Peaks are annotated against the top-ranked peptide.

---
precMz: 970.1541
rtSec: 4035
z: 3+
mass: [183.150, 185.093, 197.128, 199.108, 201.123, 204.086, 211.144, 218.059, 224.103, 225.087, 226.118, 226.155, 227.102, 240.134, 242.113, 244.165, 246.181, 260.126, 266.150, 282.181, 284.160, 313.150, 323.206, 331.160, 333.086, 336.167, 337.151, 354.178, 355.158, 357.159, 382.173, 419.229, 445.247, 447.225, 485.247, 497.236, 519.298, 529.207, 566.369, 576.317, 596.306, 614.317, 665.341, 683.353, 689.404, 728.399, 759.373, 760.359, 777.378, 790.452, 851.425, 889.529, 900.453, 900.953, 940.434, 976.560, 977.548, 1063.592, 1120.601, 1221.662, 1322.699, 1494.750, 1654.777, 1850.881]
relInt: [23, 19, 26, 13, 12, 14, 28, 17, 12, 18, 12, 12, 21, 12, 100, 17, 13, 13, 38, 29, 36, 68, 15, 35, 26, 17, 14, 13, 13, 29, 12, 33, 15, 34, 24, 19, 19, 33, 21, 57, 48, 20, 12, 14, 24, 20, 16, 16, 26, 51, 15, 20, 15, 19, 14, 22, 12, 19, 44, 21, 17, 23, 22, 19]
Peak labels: 246.181 is y(2) +VK, 519.298 is y(4) +C(+57.02)L, 576.317 is y(5) +G, 689.404 is y(6) +L, 790.452 is y(7) +T, 889.529 is y(8) +V, 976.560 is y(9) +S, 1063.592 is y(10) +S, 1120.601 is y(11) +G, 1221.662 is y(12) +T, 1322.699 is y(13) +T, 1494.750 is y(15) +GD, 1654.777 is y(16) +C(+57.02), 1850.881 is y(18) +PV, 260.126 is b(2) +(+57.02)-TT, 331.160 is b(3) +A, 614.317 is b(6) +PSV, 777.378 is b(7) +Y, 242.113 is b(2)-18, 313.150 is b(3)-18, 497.236 is b(5)-18, 596.306 is b(6)-18, 759.373 is b(7)-18, 183.150 is int. PL-28, 185.093 is int. PS, 197.128 is int. PV, 201.123 is int. VT, 211.144 is int. PL, 218.059 is int. C(+57.02)G, 266.150 is int. PSV-18, 282.181 is int. PLA, 284.160 is int. PSV, 333.086 is int. C(+57.02)GD, 357.159 is int. PVC(+57.02), 445.247 is int. YPLA, 447.225 is int. PSVY, 529.207 is int. PVC(+57.02)GD
Possible identities:
  (+57.02)-TTAPSVYPLAPVC(+57.02)GDTTGSSVTLGC(+57.02)LVK: 0.75

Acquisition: Proteins were cut into peptides with trypsin. Fragmentation was carried out by HCD, with Q Exactive as the instrument.